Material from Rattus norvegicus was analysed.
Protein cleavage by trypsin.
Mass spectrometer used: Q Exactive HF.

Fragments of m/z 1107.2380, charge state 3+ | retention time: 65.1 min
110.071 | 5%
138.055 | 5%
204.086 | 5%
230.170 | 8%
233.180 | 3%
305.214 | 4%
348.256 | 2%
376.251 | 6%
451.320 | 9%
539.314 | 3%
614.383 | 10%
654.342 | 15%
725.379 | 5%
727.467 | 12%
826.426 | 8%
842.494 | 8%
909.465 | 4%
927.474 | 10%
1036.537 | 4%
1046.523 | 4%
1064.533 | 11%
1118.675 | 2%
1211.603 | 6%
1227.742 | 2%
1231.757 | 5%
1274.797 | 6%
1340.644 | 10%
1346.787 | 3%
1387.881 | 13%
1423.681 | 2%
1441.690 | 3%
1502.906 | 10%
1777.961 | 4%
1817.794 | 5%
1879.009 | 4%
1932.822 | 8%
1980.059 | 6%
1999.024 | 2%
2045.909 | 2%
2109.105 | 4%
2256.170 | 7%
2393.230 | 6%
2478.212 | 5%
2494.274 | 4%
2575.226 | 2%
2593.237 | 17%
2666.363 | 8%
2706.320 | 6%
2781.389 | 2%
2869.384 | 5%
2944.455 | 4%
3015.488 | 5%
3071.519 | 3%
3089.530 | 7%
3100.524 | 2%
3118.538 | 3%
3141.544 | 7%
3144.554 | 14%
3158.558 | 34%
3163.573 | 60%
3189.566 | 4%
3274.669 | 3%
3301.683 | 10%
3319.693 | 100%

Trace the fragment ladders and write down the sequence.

From precursor m/z 1107.2380 and charge 3+, the neutral mass comes to 3318.692 Da.

y series, read from the C-terminus, starting from water plus a proton (19.018):
y1 451.320: +432.302 = K(+304.21)
y2 614.383: +163.063 = Y
y3 727.467: +113.084 = L/I
y4 842.494: +115.027 = D
y5 1274.797: +432.303 = K(+304.21)
y6 1387.881: +113.084 = L/I
y7 1502.906: +115.025 = D
y9 1777.961: +275.055 = a gap consistent with C(+57.02) + D
y10 1879.009: +101.048 = T
y11 1980.059: +101.050 = T
y12 2109.105: +129.046 = E
y13 2256.170: +147.065 = F
y14 2393.230: +137.060 = H
y15 2494.274: +101.044 = T
y17 2666.363: +172.089 = a gap consistent with A + T
y18 2781.389: +115.026 = D
y19 2944.455: +163.066 = Y
Last y ion to whole peptide (MH+): 375.24 = A with the terminal +304.21

From the N-terminus, the b series, with one proton (1.007) as its origin:
b1 376.251: +375.244 = A with the terminal +304.21
b2 539.314: +163.063 = Y
b3 654.342: +115.028 = D
b4 725.379: +71.037 = A
b5 826.426: +101.047 = T
b6 927.474: +101.048 = T
b7 1064.533: +137.059 = H
b8 1211.603: +147.070 = F
b9 1340.644: +129.041 = E
b10 1441.690: +101.046 = T
b 1817.794: +376.104 = residues left unassigned
b 1932.822: +115.028 = D
b 2045.909: +113.087 = L/I
b 2478.212: +432.303 = K(+304.21)
b 2593.237: +115.025 = D
b 2706.320: +113.083 = L/I
b 2869.384: +163.064 = Y
MH+ less water exceeds the last b ion by 432.30, corresponding to K(+304.21)

What the steps support is [TMTpro]-AYDATTHFETT{275.055}DLK[TMTpro]DLYK[TMTpro]; they leave the rest open. L stands for leucine or isoleucine, which have the same mass.

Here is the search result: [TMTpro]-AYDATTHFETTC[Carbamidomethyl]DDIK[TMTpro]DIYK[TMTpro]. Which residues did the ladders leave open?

The gap of 275.055 is C[Carbamidomethyl]D, calculated 275.058.
Its calculated mass is 3318.690 Da, and the precursor gives 3318.692.

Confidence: near certain, 99%
Peaks accounted for: 451.320 is y1, 614.383 is y2, 727.467 is y3, 842.494 is y4, 1274.797 is y5, 1387.881 is y6, 1502.906 is y7, 1777.961 is y9, 1879.009 is y10, 1980.059 is y11, 2109.105 is y12, 2256.170 is y13, 2393.230 is y14, 2494.274 is y15, 2666.363 is y17, 2781.389 is y18, 2944.455 is y19, 376.251 is b1, 539.314 is b2, 654.342 is b3, 725.379 is b4, 826.426 is b5, 927.474 is b6, 1064.533 is b7, 1211.603 is b8, 1340.644 is b9, 1441.690 is b10, 1817.794 is b13, 1932.822 is b14, 2045.909 is b15, 2478.212 is b16, 2593.237 is b17, 2706.320 is b18, 2869.384 is b19, 909.465 is b6-H2O, 1046.523 is b7-H2O, 1423.681 is b10-H2O, 2575.226 is b17-H2O, 348.256 is a1, 1036.537 is a7, 3319.693 is prec, 110.071 is Imm-H, 305.214 is whole tag